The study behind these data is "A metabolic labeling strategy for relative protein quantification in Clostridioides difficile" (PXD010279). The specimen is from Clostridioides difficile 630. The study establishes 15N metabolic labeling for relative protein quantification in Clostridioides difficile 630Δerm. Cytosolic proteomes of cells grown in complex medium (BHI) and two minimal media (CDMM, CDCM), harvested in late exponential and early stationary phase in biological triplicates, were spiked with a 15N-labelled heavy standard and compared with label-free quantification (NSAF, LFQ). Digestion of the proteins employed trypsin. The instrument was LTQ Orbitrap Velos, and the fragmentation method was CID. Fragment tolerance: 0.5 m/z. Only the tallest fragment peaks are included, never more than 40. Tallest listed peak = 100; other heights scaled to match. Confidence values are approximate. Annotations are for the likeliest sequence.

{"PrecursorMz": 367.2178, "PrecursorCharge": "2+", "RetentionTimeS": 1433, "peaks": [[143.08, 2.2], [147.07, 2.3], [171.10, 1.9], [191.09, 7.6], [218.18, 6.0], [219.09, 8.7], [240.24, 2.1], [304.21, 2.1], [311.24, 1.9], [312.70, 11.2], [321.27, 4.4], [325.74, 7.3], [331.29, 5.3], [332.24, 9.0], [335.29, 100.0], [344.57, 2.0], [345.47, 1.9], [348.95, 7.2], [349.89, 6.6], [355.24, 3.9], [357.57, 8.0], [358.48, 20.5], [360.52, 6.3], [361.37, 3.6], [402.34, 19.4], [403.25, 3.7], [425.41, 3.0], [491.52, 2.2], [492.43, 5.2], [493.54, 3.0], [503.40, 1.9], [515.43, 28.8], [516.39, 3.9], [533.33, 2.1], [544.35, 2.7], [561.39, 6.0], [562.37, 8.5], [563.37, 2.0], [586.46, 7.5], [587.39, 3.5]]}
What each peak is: 218.18 (y2); 331.29 (y3); 402.34 (y4); 515.43 (y5); 586.46 (y6); 219.09 (b2); 332.24 (b3); 516.39 (b5); 587.39 (b6); 191.09 (a2); 304.21 (a3); 358.48 (parent-H2O++)
Best match: M(+15.99)AIALAK
P(correct): 0.99
Mods: oxidation on M1 | Molecular formula: C32H60N8O9S | Precursor error: +0.9 ppm | Explained intensity: 36% | Bond coverage: 6 of 6 | From protein: Inositol-5'-monophosphate dehydrogenase (IMP dehydrogenase) (IMPDH) (IMPD) (guaB, Q185K9) | Protein positions: 67-73 | Order not fixed by the main ion series: none